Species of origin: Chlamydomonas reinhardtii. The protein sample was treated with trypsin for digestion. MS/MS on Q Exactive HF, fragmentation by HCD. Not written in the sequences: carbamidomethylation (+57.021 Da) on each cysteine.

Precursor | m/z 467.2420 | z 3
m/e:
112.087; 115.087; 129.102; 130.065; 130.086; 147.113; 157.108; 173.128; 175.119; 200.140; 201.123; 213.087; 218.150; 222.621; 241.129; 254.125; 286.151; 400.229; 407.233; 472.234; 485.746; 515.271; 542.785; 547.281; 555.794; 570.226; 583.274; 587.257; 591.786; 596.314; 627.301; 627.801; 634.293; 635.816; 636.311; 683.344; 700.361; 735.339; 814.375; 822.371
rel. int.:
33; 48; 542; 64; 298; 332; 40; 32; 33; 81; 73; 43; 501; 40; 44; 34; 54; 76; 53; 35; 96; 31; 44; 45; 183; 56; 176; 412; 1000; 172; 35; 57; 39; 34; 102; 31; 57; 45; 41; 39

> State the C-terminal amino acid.
K (lysine).

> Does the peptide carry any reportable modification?
The answer is no.

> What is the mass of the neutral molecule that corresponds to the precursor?
M = (m/z − 1.00728) × 3 = 1398.704 Da.

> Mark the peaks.
112.087 imm. R-NH3, 129.102 y1-H2O, 130.086 y1-NH3, 147.113 y1, 200.140 y2-H2O, 201.123 y2-NH3, 213.087 int PD, 218.150 y2, 286.151 b2, 407.233 y7++, 472.234 b3, 485.746 b7++, 570.226 b4-NH3, 583.274 b9-NH3++, 587.257 b4, 591.786 b9++, 627.301 b10++, 683.344 y6-NH3, 700.361 prec++

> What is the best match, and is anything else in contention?
REWDINRPDAK (0.99)

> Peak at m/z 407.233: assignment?
Ion: y7++. m/z: 407.233. Corresponds to the last 7 residues (INRPDAK), charge 2+.